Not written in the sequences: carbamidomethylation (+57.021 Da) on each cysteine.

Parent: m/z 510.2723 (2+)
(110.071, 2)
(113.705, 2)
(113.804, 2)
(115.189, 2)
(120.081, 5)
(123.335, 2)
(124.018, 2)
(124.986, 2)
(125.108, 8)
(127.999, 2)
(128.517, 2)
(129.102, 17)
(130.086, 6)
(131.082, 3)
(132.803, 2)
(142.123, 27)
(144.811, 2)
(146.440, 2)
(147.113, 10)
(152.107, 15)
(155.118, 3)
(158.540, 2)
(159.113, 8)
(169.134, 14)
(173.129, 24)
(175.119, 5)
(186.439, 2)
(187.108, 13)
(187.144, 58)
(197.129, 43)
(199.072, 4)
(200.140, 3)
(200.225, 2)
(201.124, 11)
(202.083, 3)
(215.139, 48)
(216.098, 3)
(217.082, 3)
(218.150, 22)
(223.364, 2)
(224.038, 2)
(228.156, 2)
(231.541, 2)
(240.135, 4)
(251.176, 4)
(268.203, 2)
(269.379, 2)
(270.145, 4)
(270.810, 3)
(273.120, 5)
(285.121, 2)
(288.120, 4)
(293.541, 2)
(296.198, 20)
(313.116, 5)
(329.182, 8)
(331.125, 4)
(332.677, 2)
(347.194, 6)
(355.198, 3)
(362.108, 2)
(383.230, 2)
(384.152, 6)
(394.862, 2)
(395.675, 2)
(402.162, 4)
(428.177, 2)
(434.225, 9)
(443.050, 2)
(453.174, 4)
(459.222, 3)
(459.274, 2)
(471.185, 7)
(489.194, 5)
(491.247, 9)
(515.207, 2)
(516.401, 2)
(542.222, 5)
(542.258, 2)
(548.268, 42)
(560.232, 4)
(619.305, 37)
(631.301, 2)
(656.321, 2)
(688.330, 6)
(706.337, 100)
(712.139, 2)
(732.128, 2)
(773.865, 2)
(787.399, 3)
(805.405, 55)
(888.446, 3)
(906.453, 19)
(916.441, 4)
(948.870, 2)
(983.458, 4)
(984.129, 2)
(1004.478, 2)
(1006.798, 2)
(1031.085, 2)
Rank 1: LTVSAGGSEAK, 99%
Chemical formula: C42H74N12O17; Share of listed intensity explained: 70%; Neutral mass: 1018.530 Da; Order not shown by the fragments: none
Identified fragments: {"706.337": "y(8)+", "187.144": "a(2)+", "805.405": "y(9)+", "215.139": "b(2)+", "197.129": "b(2)-H2O+", "548.268": "y(6)+", "619.305": "y(7)+", "218.150": "y(2)+", "296.198": "b(3)-H2O+", "906.453": "y(10)+", "129.102": "y(1)-H2O+", "187.108": "VS internal", "201.124": "y(2)-NH3+", "147.113": "y(1)+", "434.225": "y(4)+", "491.247": "y(5)+", "159.113": "VS-CO internal", "329.182": "y(3)-H2O+", "130.086": "y(1)-NH3+", "688.330": "y(8)-H2O+", "347.194": "y(3)+", "273.120": "SAGG internal", "331.125": "GGSE internal", "288.120": "SEA internal", "199.072": "SE-H2O internal", "787.399": "y(9)-H2O+", "200.140": "y(2)-H2O+", "888.446": "y(10)-H2O+", "216.098": "SAG internal", "217.082": "SE internal", "202.083": "GGS internal", "383.230": "b(4)-H2O+"}

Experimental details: Sample organism: Homo sapiens. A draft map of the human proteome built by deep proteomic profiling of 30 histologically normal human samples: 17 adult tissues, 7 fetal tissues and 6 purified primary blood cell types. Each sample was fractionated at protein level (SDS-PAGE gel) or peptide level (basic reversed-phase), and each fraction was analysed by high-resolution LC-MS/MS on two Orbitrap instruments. Conditions of this sample: clinical group: histologically normal; time: adult; material: heart; extract: basic reversed-phase peptide fractionation; method: basic reversed-phase fractionation, LTQ Orbitrap Elite; fraction: 16. Tandem mass spectra were obtained by HCD.